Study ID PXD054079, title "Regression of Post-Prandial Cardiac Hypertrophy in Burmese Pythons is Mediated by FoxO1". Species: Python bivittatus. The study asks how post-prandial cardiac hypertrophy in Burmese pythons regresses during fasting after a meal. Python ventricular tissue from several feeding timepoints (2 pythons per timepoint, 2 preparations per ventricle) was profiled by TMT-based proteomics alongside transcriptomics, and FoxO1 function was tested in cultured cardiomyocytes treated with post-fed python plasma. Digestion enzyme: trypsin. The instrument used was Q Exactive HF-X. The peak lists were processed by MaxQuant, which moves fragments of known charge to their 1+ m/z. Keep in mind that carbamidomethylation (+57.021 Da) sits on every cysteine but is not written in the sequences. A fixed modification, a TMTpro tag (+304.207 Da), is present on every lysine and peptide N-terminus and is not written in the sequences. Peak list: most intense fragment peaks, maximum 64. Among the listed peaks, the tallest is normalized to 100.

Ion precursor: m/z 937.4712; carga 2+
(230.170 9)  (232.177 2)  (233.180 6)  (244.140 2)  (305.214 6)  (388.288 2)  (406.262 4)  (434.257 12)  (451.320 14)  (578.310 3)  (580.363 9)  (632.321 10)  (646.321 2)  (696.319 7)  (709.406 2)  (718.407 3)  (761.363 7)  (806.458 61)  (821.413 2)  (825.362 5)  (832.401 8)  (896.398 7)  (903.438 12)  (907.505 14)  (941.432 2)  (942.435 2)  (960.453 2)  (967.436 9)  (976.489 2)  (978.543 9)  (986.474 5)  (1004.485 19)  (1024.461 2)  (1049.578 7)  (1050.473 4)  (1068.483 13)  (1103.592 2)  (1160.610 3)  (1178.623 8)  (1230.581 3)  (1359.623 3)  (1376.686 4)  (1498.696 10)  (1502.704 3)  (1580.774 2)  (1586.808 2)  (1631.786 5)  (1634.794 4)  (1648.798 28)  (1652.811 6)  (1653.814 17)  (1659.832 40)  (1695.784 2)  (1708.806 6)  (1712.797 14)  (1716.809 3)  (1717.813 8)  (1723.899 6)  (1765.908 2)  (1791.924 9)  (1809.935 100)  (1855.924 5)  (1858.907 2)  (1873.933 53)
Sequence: EM(ox)DEAATPEEK
Assignment confidence: 0.99
Alternatives: nothing close
Formula: C66[13C]14H130N14[15N]4O30S | Theoretical neutral mass: 1872.9272 Da | Precursor error: +0.3 ppm | Explained intensity: 49% | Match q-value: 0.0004 | Protein match: Eukaryotic translation initiation factor 4 gamma 1 isoform X1 (EIF4G1, A0A9F5MUZ6) | Position in protein: 854-864 | Protein's organism: Python bivittatus | Neutral mass: 1872.928 Da | Order taken from the database: M2-D3
What each peak is: 806.458 y(4) | 1873.933 precursor | 1004.485 b(7)-64 | 907.505 y(5) | 451.320 y(1) | 1068.483 b(7) | 903.438 b(6)-64 | 434.257 b(1) | 632.321 b(3)-64 | 967.436 b(6) | 580.363 y(2) | 978.543 y(6) | 1178.623 y(8) | 832.401 b(5)-64 | 761.363 b(4)-64 | 1049.578 y(7) | 896.398 b(5) | 696.319 b(3) | 305.214 cleaved tag | 825.362 b(4) | 1050.473 b(7)-18 | 406.262 a(1) | 1376.686 y(10)-64 | 1359.623 b(10)-64 | 1230.581 b(9)-64 | 1160.610 y(8)-18 | 709.406 y(3)